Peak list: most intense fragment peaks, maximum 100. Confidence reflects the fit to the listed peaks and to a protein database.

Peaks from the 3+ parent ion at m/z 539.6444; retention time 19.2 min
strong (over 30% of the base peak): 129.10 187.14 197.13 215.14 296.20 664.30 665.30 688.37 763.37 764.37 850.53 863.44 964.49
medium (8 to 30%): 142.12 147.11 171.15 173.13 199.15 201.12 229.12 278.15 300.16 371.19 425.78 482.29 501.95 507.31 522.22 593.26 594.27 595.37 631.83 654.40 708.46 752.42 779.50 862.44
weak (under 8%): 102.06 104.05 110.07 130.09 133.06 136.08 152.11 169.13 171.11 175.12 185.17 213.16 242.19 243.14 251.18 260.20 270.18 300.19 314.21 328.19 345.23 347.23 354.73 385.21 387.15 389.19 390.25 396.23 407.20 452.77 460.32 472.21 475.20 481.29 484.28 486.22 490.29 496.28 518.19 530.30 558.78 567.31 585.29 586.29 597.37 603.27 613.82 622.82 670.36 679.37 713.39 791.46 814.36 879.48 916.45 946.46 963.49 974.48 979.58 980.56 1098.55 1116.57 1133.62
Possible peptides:
#1 IKIENDLHGHISLK, fairly high, 90%
Modifications: none
Chemical formula: C72H121N21O21
Monoisotopic mass: 1615.9046 Da
Error: +4.2 ppm
Intensity explained: 20%
Bond coverage: 12 of 13
Source protein: Conserved hypothetical Archael protein (MMP1161, Q6LY32)
Neutral mass: 1615.911 Da
Residues whose order the peaks leave open: N5-D6
Peak assignments: 147.11 = y1, 260.20 = y2, 347.23 = y3, 460.32 = y4, 597.37 = y5, 654.40 = y6, 791.46 = y7, 396.23 = y7++, 452.77 = y8++, 1133.62 = y10, 567.31 = y10++, 631.83 = y11++, 688.37 = y12++, 752.42 = y13++, 501.95 = y13+++, 242.19 = b2, 713.39 = b6, 679.37 = b12++, 129.10 = y1-H2O, 130.09 = y1-NH3, 622.82 = y11-H2O++, 169.13 = b3-H2O++, 670.36 = b12-H2O++, 102.06 = imm E, 110.07 = imm H
Probably co-isolated: ITVVAADEMK, charge 2, m/z 538.79; its peaks: 215.14 = b2, 278.15 = y2, 314.21 = b3, 407.20 = y3, 522.22 = y4, 593.26 = y5, 664.30 = y6, 763.37 = y7, 862.44 = y8, 963.49 = y9

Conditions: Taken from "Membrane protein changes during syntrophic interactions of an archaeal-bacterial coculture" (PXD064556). Species in the dataset: Nitratidesulfovibrio vulgaris str. Hildenborough and Methanococcus maripaludis S2. Sample details: material: whole cells; medium: CCMA medium, anaerobic, 37 °C; time: stationary phase. Proteins were subjected to digestion with trypsin. The mass spectrometer used was Orbitrap Exploris 480, with HCD as the fragmentation method.